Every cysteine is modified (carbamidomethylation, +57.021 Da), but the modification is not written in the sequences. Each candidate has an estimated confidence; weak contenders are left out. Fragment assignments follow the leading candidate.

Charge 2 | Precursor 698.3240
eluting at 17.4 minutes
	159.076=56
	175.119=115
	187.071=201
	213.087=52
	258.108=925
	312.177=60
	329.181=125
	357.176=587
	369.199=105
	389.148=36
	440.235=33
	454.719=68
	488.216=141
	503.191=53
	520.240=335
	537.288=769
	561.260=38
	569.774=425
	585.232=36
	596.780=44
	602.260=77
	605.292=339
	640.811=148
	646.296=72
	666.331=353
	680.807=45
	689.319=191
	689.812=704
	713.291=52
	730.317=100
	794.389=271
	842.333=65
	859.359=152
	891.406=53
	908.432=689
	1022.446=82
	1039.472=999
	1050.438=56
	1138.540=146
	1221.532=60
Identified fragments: 159.08 (a2) | 175.12 (y1) | 187.07 (b2) | 258.11 (b3) | 312.18 (y2) | 329.18 (a4) | 357.18 (b4) | 369.20 (y3) | 440.24 (y4) | 454.72 (y8++) | 488.22 (b5) | 503.19 (int. MNQE) | 520.24 (y9++) | 537.29 (y5) | 561.26 (y10-NH3++) | 569.77 (y10++) | 585.23 (b6-NH3) | 596.78 (y11-NH3++) | 602.26 (b6) | 605.29 (y11++) | 640.81 (y12++) | 666.33 (y6) | 689.32 (parent-H2O++) | 689.81 (parent-NH3++) | 713.29 (b7-NH3) | 730.32 (b7) | 794.39 (y7) | 842.33 (b8-NH3) | 859.36 (b8) | 891.41 (y8-NH3) | 908.43 (y8) | 1022.45 (y9-NH3) | 1039.47 (y9) | 1138.54 (y10) | 1221.53 (b12)
Proposed peptides: {"DAAVMNQEPAGHR": 0.99}
Monoisotopic mass: 1394.6361 Da; Intensity explained: 97%

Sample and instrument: Sample details: run type: standard. MS/MS fragmentation: HCD. These are synthetic peptides, not a digest.